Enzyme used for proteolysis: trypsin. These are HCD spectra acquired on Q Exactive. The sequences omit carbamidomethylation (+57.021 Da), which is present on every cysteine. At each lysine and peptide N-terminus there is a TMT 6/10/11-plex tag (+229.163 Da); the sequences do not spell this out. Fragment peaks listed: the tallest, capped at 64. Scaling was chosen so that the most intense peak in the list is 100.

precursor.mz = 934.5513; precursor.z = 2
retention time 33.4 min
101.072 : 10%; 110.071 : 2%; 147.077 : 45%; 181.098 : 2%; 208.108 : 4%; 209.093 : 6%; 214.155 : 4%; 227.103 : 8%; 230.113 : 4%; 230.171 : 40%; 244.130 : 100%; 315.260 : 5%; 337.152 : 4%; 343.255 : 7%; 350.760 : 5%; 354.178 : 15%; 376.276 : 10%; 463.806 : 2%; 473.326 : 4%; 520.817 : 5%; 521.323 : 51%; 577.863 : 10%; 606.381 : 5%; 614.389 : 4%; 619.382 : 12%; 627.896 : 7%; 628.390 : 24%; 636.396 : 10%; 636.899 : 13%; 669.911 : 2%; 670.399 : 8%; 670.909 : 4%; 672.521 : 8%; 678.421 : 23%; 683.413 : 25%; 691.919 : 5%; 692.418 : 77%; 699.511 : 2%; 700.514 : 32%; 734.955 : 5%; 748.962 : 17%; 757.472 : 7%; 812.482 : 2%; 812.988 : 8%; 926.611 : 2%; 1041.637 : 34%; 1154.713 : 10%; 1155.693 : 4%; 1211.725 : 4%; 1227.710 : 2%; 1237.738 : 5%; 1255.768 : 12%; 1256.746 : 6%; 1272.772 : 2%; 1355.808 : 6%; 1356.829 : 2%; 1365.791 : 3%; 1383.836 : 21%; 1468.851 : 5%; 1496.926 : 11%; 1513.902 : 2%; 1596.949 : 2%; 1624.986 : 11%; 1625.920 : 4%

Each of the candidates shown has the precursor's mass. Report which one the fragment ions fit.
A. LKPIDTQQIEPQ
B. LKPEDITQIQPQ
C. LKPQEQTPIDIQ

Result: B, LKPEDITQIQPQ. The b and y ion matches total 8 for A, 16 for B and 3 for C.

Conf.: 0.99
Peaks accounted for: 101.072 = imm(Q), 147.077 = y1, 227.103 = y2-NH3, 230.113 = internal TQ, 230.171 = tag ion, 244.130 = y2, 315.260 = a1, 343.255 = b1, 354.178 = y3-H2O, 577.863 = b6++, 619.382 = b7-H2O++, 628.390 = b7++, 672.521 = a2, 683.413 = b8-H2O++, 692.418 = b8++, 700.514 = b2, 748.962 = b9++, 812.988 = b10++, 926.611 = b4, 1041.637 = b5, 1154.713 = b6, 1255.768 = b7, 1383.836 = b8, 1496.926 = b9, 1624.986 = b10